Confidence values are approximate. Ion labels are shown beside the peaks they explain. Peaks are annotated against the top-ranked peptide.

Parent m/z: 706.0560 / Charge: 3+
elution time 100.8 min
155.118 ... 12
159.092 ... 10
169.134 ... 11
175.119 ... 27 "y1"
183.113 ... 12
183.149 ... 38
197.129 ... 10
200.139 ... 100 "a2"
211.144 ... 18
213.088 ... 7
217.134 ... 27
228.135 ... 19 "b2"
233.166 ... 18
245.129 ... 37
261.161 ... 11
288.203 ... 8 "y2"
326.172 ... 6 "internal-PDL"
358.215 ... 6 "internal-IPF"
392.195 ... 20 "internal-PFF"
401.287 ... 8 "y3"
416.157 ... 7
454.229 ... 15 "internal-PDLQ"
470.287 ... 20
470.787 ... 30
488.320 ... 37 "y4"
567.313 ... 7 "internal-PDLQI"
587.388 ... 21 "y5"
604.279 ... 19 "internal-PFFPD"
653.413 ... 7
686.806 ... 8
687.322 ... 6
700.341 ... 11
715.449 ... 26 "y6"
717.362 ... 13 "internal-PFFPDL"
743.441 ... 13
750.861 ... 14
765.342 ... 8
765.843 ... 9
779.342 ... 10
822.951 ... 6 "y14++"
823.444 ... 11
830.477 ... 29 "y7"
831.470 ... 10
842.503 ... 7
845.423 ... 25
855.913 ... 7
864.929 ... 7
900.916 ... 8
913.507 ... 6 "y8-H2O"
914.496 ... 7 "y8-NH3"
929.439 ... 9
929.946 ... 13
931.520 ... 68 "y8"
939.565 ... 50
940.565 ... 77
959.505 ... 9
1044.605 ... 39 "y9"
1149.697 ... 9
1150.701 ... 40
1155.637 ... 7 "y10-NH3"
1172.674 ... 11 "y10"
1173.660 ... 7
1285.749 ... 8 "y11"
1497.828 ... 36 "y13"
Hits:
#1 NIPFFPDLQITDQVSLLR, 99%
Chemical formula: C98H154N24O28 | Precursor error: +4.6 ppm | Protein's organism: Homo sapiens | Order taken from the database: N1-I2, P3-F4, P6-D7

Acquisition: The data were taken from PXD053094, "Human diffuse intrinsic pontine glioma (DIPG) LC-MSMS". Sample source (organism): Homo sapiens. Experimental condition: material: anti-Flag immunoprecipitate from whole-cell lysate; extract: Flag affinity pull-down, SDS-PAGE gel bands. Proteolysis: trypsin. For these measurements the instrument was Q Exactive HF and fragmentation was done by HCD.